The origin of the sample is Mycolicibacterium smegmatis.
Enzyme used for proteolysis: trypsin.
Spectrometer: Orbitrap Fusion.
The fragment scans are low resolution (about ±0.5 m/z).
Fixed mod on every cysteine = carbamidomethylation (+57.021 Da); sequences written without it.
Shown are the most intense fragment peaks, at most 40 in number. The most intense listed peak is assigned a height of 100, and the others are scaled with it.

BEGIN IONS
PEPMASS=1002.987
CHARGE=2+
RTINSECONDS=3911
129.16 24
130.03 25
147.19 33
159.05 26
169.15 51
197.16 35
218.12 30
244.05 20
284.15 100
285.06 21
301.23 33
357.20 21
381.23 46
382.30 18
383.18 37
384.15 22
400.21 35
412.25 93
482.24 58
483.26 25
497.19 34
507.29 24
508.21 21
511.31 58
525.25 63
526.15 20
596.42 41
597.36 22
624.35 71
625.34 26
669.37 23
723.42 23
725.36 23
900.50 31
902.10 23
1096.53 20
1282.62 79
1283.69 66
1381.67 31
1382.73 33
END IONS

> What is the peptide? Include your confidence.
VPADQLVGEENQGWTYAK
Confidence in the match: 99%

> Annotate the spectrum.
* 129.16 = y1-H2O+
* 130.03 = y1-NH3+
* 147.19 = y1+
* 159.05 = immonium W
* 169.15 = a2+
* 197.16 = b2+
* 218.12 = y2+
* 381.23 = y3+
* 383.18 = b4+
* 482.24 = y4+
* 511.31 = b5+
* 624.35 = b6+
* 625.34 = b6+ iso1
* 723.42 = b7+
* 725.36 = y6+
* 1096.53 = y9+
* 1282.62 = y11+
* 1283.69 = y11+ iso1
* 1381.67 = y12+
* 1382.73 = y12+ iso1

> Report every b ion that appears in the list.
b2, b4, b5, b6 and b7.

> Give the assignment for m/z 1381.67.
m/z 1381.67 is labelled y12+, which refers to the last 12 residues (VGEENQGWTYAK), charge 1+.

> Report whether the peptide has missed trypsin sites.
No site was missed.